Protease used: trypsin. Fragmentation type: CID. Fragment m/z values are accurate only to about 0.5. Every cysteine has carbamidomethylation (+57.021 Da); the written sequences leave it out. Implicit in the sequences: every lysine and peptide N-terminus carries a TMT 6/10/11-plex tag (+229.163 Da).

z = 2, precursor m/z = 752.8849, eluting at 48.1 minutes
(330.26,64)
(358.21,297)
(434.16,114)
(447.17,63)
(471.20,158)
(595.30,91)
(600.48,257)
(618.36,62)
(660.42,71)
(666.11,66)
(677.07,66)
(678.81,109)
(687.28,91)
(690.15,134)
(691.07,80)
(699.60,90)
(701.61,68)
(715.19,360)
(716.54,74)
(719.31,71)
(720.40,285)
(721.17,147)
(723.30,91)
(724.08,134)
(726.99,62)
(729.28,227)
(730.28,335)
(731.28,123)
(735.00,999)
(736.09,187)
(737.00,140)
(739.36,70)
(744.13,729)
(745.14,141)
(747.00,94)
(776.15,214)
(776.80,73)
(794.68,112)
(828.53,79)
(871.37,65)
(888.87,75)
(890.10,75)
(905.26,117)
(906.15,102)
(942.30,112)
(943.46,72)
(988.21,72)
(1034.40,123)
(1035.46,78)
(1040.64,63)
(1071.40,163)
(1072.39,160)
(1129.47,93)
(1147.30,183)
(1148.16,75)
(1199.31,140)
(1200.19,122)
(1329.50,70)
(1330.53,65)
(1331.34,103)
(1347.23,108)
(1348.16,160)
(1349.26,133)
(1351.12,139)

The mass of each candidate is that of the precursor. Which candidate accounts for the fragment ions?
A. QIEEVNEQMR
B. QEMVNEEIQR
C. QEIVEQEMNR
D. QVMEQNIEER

Which one? A, QIEEVNEQMR. Matched ions (b and y): 15 for A, 4 for B, 8 for C and 6 for D.

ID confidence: secure, 99%
Matched peaks: 434.16 = y3 | 677.07 = y5 | 776.15 = y6 | 905.26 = y7 | 1034.40 = y8 | 1147.30 = y9 | 358.21 = b1 | 471.20 = b2 | 600.48 = b3 | 729.28 = b4 | 828.53 = b5 | 942.30 = b6 | 1071.40 = b7 | 1199.31 = b8 | 1129.47 = y9-H2O | 744.13 = precursor-H2O 2+ | 943.46 = b6 iso1 | 1035.46 = y8 iso1 | 1148.16 = y9 iso1 | 1200.19 = b8 iso1